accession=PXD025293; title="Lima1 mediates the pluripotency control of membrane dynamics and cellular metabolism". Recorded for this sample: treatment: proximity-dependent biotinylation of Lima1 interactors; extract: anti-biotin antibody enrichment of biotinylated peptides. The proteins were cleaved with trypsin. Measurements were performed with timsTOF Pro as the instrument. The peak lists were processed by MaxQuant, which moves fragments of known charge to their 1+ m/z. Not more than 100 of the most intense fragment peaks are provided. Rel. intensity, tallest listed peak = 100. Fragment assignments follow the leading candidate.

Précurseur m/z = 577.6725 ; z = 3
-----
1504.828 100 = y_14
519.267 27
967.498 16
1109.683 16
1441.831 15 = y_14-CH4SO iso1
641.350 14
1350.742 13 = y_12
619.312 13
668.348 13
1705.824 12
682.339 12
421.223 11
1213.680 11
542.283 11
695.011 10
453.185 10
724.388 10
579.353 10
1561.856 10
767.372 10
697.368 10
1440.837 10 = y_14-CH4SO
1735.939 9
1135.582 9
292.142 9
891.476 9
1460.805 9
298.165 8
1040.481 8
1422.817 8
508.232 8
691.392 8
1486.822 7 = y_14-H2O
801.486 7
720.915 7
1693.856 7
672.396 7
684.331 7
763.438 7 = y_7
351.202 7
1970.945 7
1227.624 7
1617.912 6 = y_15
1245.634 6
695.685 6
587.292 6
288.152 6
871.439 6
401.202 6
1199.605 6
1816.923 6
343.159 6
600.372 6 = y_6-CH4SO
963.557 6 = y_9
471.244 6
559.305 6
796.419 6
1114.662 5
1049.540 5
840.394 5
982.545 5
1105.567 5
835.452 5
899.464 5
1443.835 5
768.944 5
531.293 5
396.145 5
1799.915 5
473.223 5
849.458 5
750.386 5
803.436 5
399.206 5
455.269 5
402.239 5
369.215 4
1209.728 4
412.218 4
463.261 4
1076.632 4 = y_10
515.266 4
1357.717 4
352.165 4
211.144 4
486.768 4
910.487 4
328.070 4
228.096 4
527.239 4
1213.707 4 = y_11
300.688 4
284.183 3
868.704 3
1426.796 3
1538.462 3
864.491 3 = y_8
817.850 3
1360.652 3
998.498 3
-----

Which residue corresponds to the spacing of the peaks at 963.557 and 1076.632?
The residue mass of leucine or isoleucine (L/I) is 113.084, which matches the gap of 113.075.

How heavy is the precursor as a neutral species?
Taking the proton mass 1.00728 off the m/z and then multiplying by 3 gives 1729.996 Da.

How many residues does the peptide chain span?
Number of residues: 16.

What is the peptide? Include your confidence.
LLPGHHLVTVM(ox)LSGIK, confident, 98%

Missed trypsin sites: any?
Zero missed sites.

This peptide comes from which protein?
Staphylococcal nuclease domain-containing protein 1 (Snd1, Q78PY7), residues 212 to 227.

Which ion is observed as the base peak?
The annotation at m/z 1504.828 is y_14, which stands for the last 14 residues (PGHHLVTVMLSGIK), charge 1+.